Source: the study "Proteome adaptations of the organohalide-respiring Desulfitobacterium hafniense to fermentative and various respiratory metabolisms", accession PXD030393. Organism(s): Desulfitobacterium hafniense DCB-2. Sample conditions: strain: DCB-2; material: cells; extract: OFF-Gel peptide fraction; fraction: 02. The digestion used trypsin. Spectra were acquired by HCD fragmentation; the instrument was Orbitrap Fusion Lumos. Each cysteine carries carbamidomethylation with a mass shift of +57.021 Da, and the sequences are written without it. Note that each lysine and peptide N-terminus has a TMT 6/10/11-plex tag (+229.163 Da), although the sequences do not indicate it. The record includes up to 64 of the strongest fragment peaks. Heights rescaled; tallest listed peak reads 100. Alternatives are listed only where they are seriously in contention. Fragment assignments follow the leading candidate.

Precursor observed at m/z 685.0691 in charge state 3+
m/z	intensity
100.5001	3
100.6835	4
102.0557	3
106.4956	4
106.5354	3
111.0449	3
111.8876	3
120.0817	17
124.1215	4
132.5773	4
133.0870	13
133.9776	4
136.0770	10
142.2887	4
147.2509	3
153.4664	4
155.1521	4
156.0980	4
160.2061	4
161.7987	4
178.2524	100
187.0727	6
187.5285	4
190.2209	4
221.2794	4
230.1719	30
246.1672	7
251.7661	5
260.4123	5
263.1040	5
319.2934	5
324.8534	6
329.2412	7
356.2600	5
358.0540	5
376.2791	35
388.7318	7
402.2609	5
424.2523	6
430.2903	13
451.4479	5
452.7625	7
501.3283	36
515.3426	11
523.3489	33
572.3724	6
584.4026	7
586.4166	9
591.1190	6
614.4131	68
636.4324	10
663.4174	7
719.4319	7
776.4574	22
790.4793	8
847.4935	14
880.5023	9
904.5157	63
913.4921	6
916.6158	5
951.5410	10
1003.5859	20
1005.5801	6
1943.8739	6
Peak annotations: y1 = 376.28, y2 = 523.35, y3 = 636.43, y5 = 880.50, y6 = 951.54, b2 = 402.26, b3 = 515.34, b5 = 719.43, b6 = 776.46, b7 = 847.49, b8 = 904.52, b9 = 1003.59, immonium E = 102.06, immonium F = 120.08, cleaved tag = 230.17
Assignment: ATIFGGAGVVADEIFK, secure, 99%
Bonds covered: 12 of 15 | Protein: Putative cell wall binding repeat 2-containing protein (Dhaf_2312, B8FTA9) | Organism: Desulfitobacterium hafniense | Observed mass: 2052.185 Da | Order taken from the database: A1-T2, F4-G5, D12-E13